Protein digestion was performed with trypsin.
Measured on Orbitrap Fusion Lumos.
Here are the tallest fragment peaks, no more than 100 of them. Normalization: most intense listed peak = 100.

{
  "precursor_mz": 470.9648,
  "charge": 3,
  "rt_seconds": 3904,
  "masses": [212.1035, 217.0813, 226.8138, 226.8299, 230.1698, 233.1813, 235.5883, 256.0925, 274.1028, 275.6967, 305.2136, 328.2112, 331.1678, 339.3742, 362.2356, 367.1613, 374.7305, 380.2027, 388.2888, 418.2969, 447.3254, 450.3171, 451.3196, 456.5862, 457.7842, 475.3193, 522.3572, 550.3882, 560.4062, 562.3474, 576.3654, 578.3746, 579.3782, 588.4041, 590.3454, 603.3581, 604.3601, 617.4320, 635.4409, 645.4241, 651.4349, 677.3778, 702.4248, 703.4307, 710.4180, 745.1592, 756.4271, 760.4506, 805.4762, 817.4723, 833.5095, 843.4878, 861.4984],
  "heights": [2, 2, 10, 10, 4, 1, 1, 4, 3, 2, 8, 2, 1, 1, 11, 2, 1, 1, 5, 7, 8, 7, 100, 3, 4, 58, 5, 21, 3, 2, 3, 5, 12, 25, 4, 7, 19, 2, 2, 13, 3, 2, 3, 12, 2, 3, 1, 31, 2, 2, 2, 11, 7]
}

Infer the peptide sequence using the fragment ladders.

A precursor at m/z 470.9648 with charge 3+ means a neutral mass of 1409.873 Da.

In the y series, reading runs from the C-terminus and begins at water plus a proton (19.018):
y1 451.3196: +432.3018 = K(+304.21)
y2 550.3882: +99.0686 = V
y3 651.4349: +101.0467 = T
From the last y ion to the intact peptide (MH+): 759.44 = residues not identified by this step

We read the b series from the N-terminus, starting from a proton (1.007):
b1 362.2356: +361.2283 = G with the terminal +304.21
b2 475.3193: +113.0837 = L/I
b3 588.4041: +113.0848 = L/I
b4 645.4241: +57.0200 = G
b5 760.4506: +115.0265 = D
b6 861.4984: +101.0478 = T
MH+ - H2O - last b ion: 531.37 = perhaps K(+304.21) + V (order unknown)

For the matched peptide, [TMTpro]-GLLGDTVK[TMTpro], the calculated mass is 1409.874 Da. These steps cannot tell L from I.

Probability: 99%
Assigned peaks:
* 217.0813 = internal DT
* 256.0925 = internal GDT-H2O
* 274.1028 = internal GDT
* 275.6967 = y(2)²⁺
* 305.2136 = whole tag
* 362.2356 = b(1)
* 374.7305 = y(4)-H2O²⁺
* 447.3254 = a(2)
* 451.3196 = y(1)
* 475.3193 = b(2)
* 550.3882 = y(2)
* 560.4062 = a(3)
* 588.4041 = b(3)
* 617.4320 = a(4)
* 645.4241 = b(4)
* 651.4349 = y(3)
* 760.4506 = b(5)
* 805.4762 = y(5)-H2O
* 833.5095 = a(6)
* 843.4878 = b(6)-H2O
* 861.4984 = b(6)
Likely interfering peptide: [TMTpro]-LGEVMGAK[TMTpro], charge 3, m/z 471.62; its peaks: y(2) 522.3572, y(3) 579.3782, b(3) 604.3601, b(4) 703.4307, y(4) 710.4180